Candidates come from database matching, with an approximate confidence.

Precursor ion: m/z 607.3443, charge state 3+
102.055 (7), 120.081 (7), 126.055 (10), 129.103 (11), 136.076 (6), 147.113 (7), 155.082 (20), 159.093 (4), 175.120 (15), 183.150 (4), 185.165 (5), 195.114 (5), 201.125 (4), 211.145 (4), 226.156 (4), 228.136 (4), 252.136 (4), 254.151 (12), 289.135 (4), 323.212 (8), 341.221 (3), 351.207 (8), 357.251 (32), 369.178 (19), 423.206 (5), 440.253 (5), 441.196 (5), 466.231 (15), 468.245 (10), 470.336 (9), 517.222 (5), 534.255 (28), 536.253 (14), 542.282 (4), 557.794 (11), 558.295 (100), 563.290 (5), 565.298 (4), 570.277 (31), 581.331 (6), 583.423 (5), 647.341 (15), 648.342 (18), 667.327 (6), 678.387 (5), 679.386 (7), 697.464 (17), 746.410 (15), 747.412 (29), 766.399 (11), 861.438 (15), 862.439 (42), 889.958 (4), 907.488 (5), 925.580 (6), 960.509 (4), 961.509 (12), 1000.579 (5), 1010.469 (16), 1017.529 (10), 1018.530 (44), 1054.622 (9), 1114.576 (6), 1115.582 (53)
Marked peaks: imm. E at 102.055, imm. F at 120.081, y1-18 at 129.103, imm. Y at 136.076, y1 at 147.113, internal-INL at 341.221, y3 at 357.251, b3 at 423.206, internal-PVED at 441.196, y4 at 470.336, a4 at 542.282, b4 at 570.277, y5 at 583.423, b5 at 667.327, y6 at 697.464, b6 at 766.399, y8 at 925.580, b8 at 1010.469, y9 at 1054.622
Peptide call: KYMFPVEDINLLPLK
Conf.: 99%
Modifications: none; Formula: C87H138N18O22S; Intensity explained: 24%; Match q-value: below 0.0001; Organism: Methanococcus maripaludis; Order not shown by the fragments: K1-M3, P13-L14

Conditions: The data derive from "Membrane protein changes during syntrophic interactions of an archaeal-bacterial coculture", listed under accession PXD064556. The study's record names Nitratidesulfovibrio vulgaris str. Hildenborough and Methanococcus maripaludis S2. Sample conditions: material: whole cells; medium: CCMA medium, anaerobic, 37 °C; time: stationary phase. The proteins were cleaved with trypsin. Acquisition details: instrument Orbitrap Exploris 480, fragmentation HCD.